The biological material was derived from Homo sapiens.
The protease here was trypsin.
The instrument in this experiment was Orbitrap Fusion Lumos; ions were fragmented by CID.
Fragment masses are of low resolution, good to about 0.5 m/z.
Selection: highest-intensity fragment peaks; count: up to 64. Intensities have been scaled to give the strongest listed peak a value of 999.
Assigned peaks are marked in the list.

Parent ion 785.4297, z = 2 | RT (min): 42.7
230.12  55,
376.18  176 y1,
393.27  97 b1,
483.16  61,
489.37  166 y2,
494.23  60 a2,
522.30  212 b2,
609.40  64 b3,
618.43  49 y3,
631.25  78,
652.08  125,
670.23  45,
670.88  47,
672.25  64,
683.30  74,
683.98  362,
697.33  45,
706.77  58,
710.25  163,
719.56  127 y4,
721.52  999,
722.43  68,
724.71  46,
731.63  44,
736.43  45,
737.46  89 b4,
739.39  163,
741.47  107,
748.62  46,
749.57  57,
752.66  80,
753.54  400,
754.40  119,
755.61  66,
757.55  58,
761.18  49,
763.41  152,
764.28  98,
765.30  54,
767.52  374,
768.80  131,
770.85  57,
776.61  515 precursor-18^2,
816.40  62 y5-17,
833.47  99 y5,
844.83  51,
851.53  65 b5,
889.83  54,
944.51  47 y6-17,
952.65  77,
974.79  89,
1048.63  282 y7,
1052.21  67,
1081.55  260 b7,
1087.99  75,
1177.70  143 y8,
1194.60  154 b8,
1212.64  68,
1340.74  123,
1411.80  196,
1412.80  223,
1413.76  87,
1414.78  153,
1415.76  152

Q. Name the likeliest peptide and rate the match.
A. [+229.1629]-YESQNTELK[+229.1629]
Estimated probability: 99%
Other possibilities: -

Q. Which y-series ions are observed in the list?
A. y1, y2, y3, y4, y5, y7 and y8.

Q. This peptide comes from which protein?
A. Zinc finger protein 768 (ZNF768, Q9H5H4), residues 149 to 157.

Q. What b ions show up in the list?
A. b1, b2, b3, b4, b5, b7 and b8.

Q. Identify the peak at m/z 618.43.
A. Peak m/z 618.43 -> y3: the last 3 residues (ELK), charge 1+.